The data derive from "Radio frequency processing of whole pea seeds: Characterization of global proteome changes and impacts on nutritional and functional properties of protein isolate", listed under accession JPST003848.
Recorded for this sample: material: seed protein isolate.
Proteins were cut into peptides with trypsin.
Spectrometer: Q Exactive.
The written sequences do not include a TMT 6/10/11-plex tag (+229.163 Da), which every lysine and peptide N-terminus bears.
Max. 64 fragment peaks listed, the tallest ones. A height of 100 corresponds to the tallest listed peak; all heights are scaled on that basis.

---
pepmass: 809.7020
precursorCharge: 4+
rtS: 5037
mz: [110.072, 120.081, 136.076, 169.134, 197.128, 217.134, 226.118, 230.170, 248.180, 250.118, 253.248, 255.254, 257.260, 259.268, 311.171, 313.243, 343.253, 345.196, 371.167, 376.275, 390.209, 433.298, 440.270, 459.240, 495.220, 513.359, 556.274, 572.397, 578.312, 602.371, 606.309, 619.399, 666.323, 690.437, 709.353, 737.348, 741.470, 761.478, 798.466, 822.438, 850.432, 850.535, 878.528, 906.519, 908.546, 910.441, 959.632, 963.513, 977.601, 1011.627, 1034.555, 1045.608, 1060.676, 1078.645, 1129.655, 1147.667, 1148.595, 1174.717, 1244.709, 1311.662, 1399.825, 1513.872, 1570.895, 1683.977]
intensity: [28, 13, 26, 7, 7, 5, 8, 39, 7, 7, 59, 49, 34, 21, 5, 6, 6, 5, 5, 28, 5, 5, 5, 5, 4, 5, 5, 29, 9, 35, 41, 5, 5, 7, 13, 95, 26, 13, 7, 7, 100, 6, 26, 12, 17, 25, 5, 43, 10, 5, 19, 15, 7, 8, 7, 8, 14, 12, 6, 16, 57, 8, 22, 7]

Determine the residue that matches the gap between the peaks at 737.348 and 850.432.
The residue mass of leucine or isoleucine (L/I) is 113.084, which matches the gap of 113.084.

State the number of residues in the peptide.
The peptide is 24 residues long.

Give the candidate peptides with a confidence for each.
DGGFMILANYIGALGNPQNTKPEK
Est. probability: 99%
Alternative assignments: nothing close

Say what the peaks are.
* 120.081 = imm(F)
* 136.076 = imm(Y)
* 226.118 = PQ internal
* 230.170 = intact tag
* 345.196 = b1
* 376.275 = y1
* 459.240 = b3
* 578.312 = a4
* 602.371 = y3
* 606.309 = b4
* 709.353 = a5
* 737.348 = b5
* 798.466 = PQNTK internal
* 822.438 = a6
* 850.432 = b6
* 906.519 = y13++
* 959.632 = y4
* 963.513 = b7
* 1034.555 = b8
* 1060.676 = y5
* 1148.595 = b9
* 1174.717 = y6
* 1311.662 = b10
* 1399.825 = y8
* 1513.872 = y9
* 1570.895 = y10
* 1683.977 = y11

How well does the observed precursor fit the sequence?
m/z (calc) = 809.6993; error = +3.4 ppm.

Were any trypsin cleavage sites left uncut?
Missed cleavages: none.

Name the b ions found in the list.
b1, b3, b4, b5, b6, b7, b8, b9 and b10.

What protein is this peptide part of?
SOUL heme-binding family protein (KIW84_076631, A0A9D4VYD1, Pisum sativum), residues 79 to 102.